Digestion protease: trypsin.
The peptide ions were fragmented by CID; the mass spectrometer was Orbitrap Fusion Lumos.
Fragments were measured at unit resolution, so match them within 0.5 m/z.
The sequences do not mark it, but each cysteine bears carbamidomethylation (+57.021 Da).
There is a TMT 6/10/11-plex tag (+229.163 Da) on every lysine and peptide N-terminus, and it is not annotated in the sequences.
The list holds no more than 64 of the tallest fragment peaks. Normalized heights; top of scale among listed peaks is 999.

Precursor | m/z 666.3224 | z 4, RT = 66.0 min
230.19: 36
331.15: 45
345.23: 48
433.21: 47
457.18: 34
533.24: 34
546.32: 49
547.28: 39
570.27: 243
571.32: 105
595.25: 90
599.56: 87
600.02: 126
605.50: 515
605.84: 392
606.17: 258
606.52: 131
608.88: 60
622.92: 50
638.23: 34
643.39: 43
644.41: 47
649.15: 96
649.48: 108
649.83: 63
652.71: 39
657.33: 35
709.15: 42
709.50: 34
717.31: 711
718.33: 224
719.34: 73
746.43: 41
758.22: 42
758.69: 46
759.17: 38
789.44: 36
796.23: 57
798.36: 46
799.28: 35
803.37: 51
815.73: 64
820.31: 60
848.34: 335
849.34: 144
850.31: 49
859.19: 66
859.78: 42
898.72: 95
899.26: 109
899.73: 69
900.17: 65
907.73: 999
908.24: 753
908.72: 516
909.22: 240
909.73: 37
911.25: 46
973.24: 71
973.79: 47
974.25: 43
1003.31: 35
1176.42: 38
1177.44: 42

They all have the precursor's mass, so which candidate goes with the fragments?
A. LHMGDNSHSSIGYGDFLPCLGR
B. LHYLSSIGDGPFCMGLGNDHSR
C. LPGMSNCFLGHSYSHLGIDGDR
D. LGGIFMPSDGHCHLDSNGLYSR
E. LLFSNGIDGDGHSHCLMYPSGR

D. Number of matched b and y ions: 4 for A, 3 for B, 2 for C, 20 for D and 2 for E.

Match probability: 0.99
Annotated peaks: 595.25 y5, 796.23 y7, 911.25 y8, 758.22 y13++, 815.73 y14++, 859.19 y15++, 907.73 y16++, 605.50 y16+++, 973.24 y17++, 649.48 y17+++, 457.18 b3, 570.27 b4, 717.31 b5, 848.34 b6, 898.72 y16-H2O++, 571.32 b4 isotope, 718.33 b5 isotope, 849.34 b6 isotope